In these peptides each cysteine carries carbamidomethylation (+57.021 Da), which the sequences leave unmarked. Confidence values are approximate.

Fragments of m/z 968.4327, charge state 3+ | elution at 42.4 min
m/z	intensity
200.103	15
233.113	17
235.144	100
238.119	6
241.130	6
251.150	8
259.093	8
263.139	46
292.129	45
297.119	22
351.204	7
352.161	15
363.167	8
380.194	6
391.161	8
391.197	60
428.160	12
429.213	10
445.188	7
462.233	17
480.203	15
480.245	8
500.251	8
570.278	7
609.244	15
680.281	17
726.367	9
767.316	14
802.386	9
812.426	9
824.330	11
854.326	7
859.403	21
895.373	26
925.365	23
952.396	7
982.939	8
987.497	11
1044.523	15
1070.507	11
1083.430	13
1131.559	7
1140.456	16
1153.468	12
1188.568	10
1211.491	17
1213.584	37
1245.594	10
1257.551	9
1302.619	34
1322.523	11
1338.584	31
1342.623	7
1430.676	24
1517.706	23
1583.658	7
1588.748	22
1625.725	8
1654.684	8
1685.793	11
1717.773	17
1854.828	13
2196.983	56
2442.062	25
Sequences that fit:
1. VYQAGGMPGGMHEASGAGGGSGKGPTIEEVD (0.99)
Explained intensity: 60% | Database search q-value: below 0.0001
Annotation:
ion	m/z
y2	233.113
y7	802.386
y8	859.403
y9	987.497
y10	1044.523
y11	1131.559
y12	1188.568
y13	1245.594
y14	1302.619
y16	1430.676
y17	1517.706
y18	1588.748
y19	1717.773
y20	1854.828
y24	2196.983
y27	2442.062
b2	263.139
b3	391.197
b4	462.233
b17-H2O	1583.658
a2	235.144
int QA	200.103
int EE	259.093
int YQ	292.129
int YQA	363.167
int PGGMH	480.203
int PTIEE	570.278
int PGGMHE	609.244
Probable co-eluting peptide: LHETLEPGQETSLYYR, 2+, precursor 968.48. Ions: b2 251.150, b3 380.194, y10 1213.584, y11 1342.623, y14 1685.793

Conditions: The biological material was derived from Schistosoma mansoni. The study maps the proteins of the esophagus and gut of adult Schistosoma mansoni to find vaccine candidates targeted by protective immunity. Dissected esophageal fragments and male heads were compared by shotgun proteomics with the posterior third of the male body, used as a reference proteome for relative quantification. Sample conditions: material: esophageal fragment; time: adult, 45 days after mouse infection. Proteins were subjected to digestion with trypsin.